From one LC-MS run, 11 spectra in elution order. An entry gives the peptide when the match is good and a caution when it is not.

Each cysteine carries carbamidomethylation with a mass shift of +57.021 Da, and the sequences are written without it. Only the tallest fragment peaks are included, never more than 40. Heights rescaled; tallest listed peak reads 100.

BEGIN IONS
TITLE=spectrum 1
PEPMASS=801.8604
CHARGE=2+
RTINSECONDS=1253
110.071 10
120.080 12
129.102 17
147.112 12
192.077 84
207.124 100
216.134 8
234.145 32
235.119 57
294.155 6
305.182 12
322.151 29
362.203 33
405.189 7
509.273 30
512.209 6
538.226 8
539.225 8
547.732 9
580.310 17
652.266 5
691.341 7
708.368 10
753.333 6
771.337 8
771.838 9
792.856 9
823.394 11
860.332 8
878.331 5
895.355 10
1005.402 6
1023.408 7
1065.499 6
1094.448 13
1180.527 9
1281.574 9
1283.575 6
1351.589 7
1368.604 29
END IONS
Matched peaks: 147.112 is y(1)+ +K, 234.145 is y(2)+ +S, 305.182 is y(3)+ +A, 362.203 is y(4)+ +G, 509.273 is y(5)+ +F, 580.310 is y(6)+ +A, 708.368 is y(7)+ +Q, 823.394 is y(8)+ +D, 1065.499 is y(10)+ +NQ, 1180.527 is y(11)+ +D, 1281.574 is y(12)+ +T, 1368.604 is y(13)+ +S, 753.333 is y(14)++ +H, 235.119 is b(2)+ +[+26.0157]-AH, 322.151 is b(3)+ +S, 538.226 is b(5)+ +TD, 652.266 is b(6)+ +N, 895.355 is b(8)+ +QD, 1023.408 is b(9)+ +Q, 512.209 is b(9)++, 1094.448 is b(10)+ +A, 547.732 is b(10)++, 129.102 is y(1)-H2O+, 216.134 is y(2)-H2O+, 691.341 is y(7)-NH3+, 405.189 is b(4)-H2O+, 878.331 is b(8)-NH3+, 1005.402 is b(9)-H2O+, 207.124 is a(2)+, 294.155 is a(3)+, 792.856 is precursor-H2O++, 110.071 is H immonium, 120.080 is F immonium
Candidate peptides:
1. [+26.0157]-AHSTDNQDQAFGASK (confidence 0.85)

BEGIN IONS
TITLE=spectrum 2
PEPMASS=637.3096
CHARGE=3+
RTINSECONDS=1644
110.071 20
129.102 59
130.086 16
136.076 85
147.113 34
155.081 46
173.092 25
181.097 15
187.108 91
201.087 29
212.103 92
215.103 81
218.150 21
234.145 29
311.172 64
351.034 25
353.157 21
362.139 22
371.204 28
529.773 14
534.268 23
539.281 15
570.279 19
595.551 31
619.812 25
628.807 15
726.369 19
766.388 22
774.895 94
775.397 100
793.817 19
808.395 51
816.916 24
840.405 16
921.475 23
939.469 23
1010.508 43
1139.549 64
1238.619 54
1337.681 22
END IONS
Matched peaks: 147.113 is y(1)+ +K, 234.145 is y(2)+ +S, 371.204 is y(3)+ +H, 534.268 is y(4)+ +Y, 939.469 is y(7)+ +YNK, 1010.508 is y(8)+ +A, 1139.549 is y(9)+ +E, 570.279 is y(9)++, 1238.619 is y(10)+ +V, 619.812 is y(10)++, 1337.681 is y(11)+ +V, 726.369 is y(12)++ +N, 774.895 is y(13)++ +P, 215.103 is b(2)+ +AE[+14.0157], 362.139 is b(3)+ +M[+15.9949], 129.102 is y(1)-H2O+, 130.086 is y(1)-NH3+, 766.388 is y(13)-NH3++, 187.108 is a(2)+, 173.092 is int. EA-CO, 201.087 is int. EA, 212.103 is int. PN, 311.172 is int. PNV, 539.281 is int. PNVVE, 110.071 is H immonium, 136.076 is Y immonium, 775.397 is y(13)++ isotope
Candidate peptides:
1. AE[+14.0157]M[+15.9949]PNVVEAYNKYHSK (confidence 0.90)

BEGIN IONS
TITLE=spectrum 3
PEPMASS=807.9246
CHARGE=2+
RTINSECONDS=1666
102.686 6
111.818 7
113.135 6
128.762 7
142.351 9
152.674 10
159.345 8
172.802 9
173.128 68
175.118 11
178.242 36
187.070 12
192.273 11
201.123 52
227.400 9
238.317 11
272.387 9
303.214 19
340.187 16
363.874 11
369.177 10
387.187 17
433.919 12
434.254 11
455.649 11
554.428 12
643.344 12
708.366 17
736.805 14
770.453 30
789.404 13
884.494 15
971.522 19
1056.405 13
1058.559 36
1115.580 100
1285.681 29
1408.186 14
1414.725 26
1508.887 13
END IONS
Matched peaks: 175.118 is y(1)+ +R, 303.214 is y(2)+ +K, 770.453 is y(6)+, 884.494 is y(7)+ +N, 971.522 is y(8)+ +S, 1058.559 is y(9)+ +S, 1115.580 is y(10)+ +G, 1285.681 is y(12)+ +GL, 643.344 is y(12)++, 1414.725 is y(13)+ +E, 201.123 is b(2)+ +TV, 387.187 is b(4)+ +EG, 369.177 is b(4)-H2O+, 173.128 is a(2)+, 187.070 is int. EG
Candidate peptides:
1. TVEGLGSSNPIE[+14.0157]NKR (confidence 0.85)

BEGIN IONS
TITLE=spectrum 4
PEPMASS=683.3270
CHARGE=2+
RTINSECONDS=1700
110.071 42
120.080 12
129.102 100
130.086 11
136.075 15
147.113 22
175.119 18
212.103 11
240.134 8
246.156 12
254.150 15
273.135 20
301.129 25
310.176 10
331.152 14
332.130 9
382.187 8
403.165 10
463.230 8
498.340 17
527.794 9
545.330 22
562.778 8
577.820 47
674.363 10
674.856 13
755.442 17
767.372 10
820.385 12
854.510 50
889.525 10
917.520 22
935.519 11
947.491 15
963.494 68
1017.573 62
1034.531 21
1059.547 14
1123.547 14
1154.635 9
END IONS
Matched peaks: 175.119 is y(1)+ +R, 767.372 is y(7)+, 963.494 is y(9)+ +PV, 1034.531 is y(10)+ +A, 332.130 is b(3)+ +SPM[+15.9949], 403.165 is b(4)+ +A
Candidate peptides:
1. SPM[+15.9949]APVTM[+31.9898]GLASR (confidence 0.35)

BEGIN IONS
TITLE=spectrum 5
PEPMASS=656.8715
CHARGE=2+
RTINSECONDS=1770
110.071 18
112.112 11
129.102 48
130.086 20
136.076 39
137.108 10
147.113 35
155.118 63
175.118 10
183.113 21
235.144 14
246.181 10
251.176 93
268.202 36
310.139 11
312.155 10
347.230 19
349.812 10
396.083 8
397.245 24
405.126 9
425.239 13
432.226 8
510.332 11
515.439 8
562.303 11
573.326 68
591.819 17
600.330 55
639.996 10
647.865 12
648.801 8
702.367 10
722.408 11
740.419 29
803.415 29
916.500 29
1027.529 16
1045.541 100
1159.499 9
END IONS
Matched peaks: 147.113 is y(1)+ +K, 246.181 is y(2)+ +V, 347.230 is y(3)+ +T, 573.326 is y(5)+ +PE, 702.367 is y(6)+ +E, 803.415 is y(7)+ +T, 916.500 is y(8)+ +L, 1045.541 is y(9)+ +E, 268.202 is b(2)+ +[+26.0157]-IK, 397.245 is b(3)+ +E, 510.332 is b(4)+ +L, 740.419 is b(6)+ +TE, 129.102 is y(1)-H2O+, 130.086 is y(1)-NH3+, 1027.529 is y(9)-H2O+, 251.176 is b(2)-NH3+, 722.408 is b(6)-H2O+, 112.112 is a(1)+, 647.865 is precursor-H2O++
Candidate peptides:
1. [+26.0157]-IKELTEPETVK (confidence 0.70)

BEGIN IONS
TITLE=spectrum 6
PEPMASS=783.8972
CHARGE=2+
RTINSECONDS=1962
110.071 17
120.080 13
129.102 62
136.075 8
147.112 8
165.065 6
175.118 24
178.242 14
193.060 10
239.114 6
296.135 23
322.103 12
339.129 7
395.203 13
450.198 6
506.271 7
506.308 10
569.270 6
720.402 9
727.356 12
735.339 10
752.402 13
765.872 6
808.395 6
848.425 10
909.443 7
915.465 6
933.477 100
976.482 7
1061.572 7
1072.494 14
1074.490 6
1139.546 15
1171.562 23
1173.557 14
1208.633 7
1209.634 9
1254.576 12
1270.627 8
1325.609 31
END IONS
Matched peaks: 175.118 is y(1)+ +R, 506.271 is y(3)+ +W[+31.9898]L, 735.339 is y(5)+ +ND, 848.425 is y(6)+ +I, 976.482 is y(7)+ +Q, 1139.546 is y(8)+ +Y, 1254.576 is y(9)+ +D, 1325.609 is y(10)+ +A, 727.356 is y(11)++ +K, 136.075 is Y immonium
Candidate peptides:
1. LKADYQINDW[+31.9898]LR (confidence 0.90)

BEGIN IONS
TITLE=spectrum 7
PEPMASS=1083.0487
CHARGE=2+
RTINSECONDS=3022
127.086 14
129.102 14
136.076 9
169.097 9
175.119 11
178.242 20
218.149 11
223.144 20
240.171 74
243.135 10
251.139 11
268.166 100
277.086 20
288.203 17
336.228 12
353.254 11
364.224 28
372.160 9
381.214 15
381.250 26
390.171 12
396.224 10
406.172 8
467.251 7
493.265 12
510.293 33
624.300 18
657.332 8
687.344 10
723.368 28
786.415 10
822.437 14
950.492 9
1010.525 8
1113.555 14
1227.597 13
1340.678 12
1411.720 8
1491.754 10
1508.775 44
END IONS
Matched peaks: 218.149 is y(2)+ +AK, 381.214 is y(3)+ +Y, 624.300 is y(5)+ +NE, 723.368 is y(6)+ +V, 822.437 is y(7)+ +V, 950.492 is y(8)+ +Q, 1113.555 is y(9)+ +Y, 1227.597 is y(10)+ +N, 1340.678 is y(11)+ +L, 1411.720 is y(12)+ +A, 1508.775 is y(13)+ +P, 268.166 is b(2)+ +[+26.0157]-QL, 381.250 is b(3)+ +I, 510.293 is b(4)+ +E, 657.332 is b(5)+ +M[+15.9949], 129.102 is y(1)-H2O+, 1491.754 is y(13)-NH3+, 251.139 is b(2)-NH3+, 364.224 is b(3)-NH3+, 493.265 is b(4)-NH3+, 127.086 is a(1)+, 240.171 is a(2)+, 353.254 is a(3)+, 169.097 is int. PA, 243.135 is int. IE, 277.086 is int. EM[+15.9949], 372.160 is int. IEM[+15.9949]-H2O, 390.171 is int. IEM[+15.9949], 396.224 is int. PALN, 406.172 is int. NYQ, 687.344 is int. PALNYQ, 136.076 is Y immonium
Candidate peptides:
1. [+26.0157]-QLIEM[+15.9949]PALNYQVVNEYAK (confidence 0.80)

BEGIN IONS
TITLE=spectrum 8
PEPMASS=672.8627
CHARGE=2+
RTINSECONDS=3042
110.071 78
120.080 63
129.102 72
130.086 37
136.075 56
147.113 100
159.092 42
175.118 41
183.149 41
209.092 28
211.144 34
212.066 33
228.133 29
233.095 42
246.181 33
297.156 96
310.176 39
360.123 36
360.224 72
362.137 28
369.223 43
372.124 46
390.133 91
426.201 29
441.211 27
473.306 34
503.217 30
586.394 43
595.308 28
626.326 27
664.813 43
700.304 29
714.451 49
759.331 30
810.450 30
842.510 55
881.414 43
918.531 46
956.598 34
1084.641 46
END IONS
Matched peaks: 147.113 is y(1)+ +K, 246.181 is y(2)+ +V, 360.224 is y(3)+ +N, 473.306 is y(4)+ +L, 586.394 is y(5)+ +L, 714.451 is y(6)+ +Q, 842.510 is y(7)+ +Q, 1084.641 is y(9)+ +EL, 390.133 is b(3)+ +[+26.0157]-M[+15.9949]SE, 503.217 is b(4)+ +L, 759.331 is b(6)+ +QQ, 129.102 is y(1)-H2O+, 130.086 is y(1)-NH3+, 372.124 is b(3)-H2O+, 233.095 is a(2)+, 362.137 is a(3)+, 228.133 is int. LN
Candidate peptides:
1. [+26.0157]-M[+15.9949]SELQQLLNVK (confidence 0.90)

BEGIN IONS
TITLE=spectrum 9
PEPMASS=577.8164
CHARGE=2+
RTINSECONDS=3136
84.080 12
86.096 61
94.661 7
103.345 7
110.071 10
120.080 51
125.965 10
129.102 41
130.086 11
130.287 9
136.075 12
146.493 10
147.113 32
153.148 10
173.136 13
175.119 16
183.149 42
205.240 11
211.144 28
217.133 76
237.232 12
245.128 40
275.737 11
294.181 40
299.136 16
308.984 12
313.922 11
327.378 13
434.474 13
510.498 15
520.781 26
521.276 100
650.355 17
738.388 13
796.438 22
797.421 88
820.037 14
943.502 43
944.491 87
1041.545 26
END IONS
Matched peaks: 147.113 is y(1)+ +K, 294.181 is y(2)+ +F, 650.355 is y(5)+ +Q[+0.9840]NI, 797.421 is y(6)+ +F, 944.491 is y(7)+ +F, 1041.545 is y(8)+ +P, 521.276 is y(8)++, 211.144 is b(2)+ +LP, 129.102 is y(1)-H2O+, 130.086 is y(1)-NH3+, 183.149 is a(2)+, 217.133 is int. PF-CO, 245.128 is int. PF, 84.080 is K-NH3 immonium, 86.096 is L/I immonium, 120.080 is F immonium
Candidate peptides:
1. LPFFQ[+0.9840]NIFK (confidence 0.50)
2. LPFFQN[+0.9840]IFK (confidence 0.45)
Localization is not certain.

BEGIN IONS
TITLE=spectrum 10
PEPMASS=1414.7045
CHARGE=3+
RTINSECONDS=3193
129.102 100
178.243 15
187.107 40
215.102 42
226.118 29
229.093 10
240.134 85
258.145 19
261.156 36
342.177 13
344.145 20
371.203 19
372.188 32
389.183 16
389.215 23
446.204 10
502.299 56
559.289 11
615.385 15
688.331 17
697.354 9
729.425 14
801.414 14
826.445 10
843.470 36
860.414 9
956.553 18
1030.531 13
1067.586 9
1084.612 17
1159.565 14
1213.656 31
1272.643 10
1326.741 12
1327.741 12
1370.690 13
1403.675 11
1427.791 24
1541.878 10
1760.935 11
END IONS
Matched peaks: 261.156 is y(2)+ +NK, 389.215 is y(3)+ +Q, 502.299 is y(4)+ +L, 615.385 is y(5)+ +I, 729.425 is y(6)+ +N, 843.470 is y(7)+ +N, 956.553 is y(8)+ +I, 1084.612 is y(9)+ +Q, 1213.656 is y(10)+ +E, 1326.741 is y(11)+ +I, 1427.791 is y(12)+ +T, 215.102 is b(2)+ +DV, 344.145 is b(3)+ +E, 697.354 is b(6)+ +KPQ, 860.414 is b(7)+ +Y, 1159.565 is b(10)+ +GLE, 1272.643 is b(11)+ +L, 129.102 is y(1)-H2O+, 371.203 is y(3)-H2O+, 372.188 is y(3)-NH3+, 826.445 is y(7)-NH3+, 1067.586 is y(9)-NH3+, 187.107 is a(2)+, 226.118 is int. PQ, 229.093 is int. NN, 240.134 is int. EK-H2O, 258.145 is int. EK, 342.177 is int. INN, 389.183 is int. PQY, 446.204 is int. PQYG, 559.289 is int. PQYGL, 688.331 is int. PQYGLE, 1327.741 is y(11)+ isotope
Candidate peptides:
1. DVEKPQYGLELGTTEVDEDSKM[+15.9949]GYLTIEQINNILQNK selected as M+1 (confidence 0.99)

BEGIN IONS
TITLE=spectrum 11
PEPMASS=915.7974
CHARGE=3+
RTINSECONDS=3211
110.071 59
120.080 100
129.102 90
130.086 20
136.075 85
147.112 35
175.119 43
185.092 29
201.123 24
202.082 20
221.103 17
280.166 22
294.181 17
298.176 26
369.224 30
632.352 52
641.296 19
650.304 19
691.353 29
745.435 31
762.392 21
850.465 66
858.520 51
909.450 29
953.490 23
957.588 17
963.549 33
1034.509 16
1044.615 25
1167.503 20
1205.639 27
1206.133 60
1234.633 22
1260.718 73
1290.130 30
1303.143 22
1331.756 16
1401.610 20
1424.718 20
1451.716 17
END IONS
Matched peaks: 175.119 is y(1)+ +R, 632.352 is y(5)+, 745.435 is y(6)+ +I, 858.520 is y(7)+ +I, 957.588 is y(8)+ +V, 1044.615 is y(9)+ +S, 1167.503 is b(10)+, 1401.610 is b(12)+ +FS, 909.450 is precursor-H2O+++, 120.080 is F immonium, 136.075 is Y immonium
Candidate peptides:
1. YRQPDFTSGDFSVEASVIIPVFNR selected as M+1 (confidence 0.90)

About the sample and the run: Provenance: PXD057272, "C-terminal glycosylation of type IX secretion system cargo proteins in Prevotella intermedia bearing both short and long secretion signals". Source species: Prevotella intermedia ATCC 25611 = DSM 20706. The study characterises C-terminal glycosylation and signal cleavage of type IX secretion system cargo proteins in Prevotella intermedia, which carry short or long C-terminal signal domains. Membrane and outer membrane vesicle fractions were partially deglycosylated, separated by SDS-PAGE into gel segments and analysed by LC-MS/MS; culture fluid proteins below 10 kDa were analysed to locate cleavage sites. The sample: strain: ATCC 25611; medium: brain-heart infusion and tryptic soy broth with hemin, vitamin K and cysteine; time: 24 h growth. Proteolytic enzyme: trypsin. For these measurements the instrument was Orbitrap Fusion Lumos.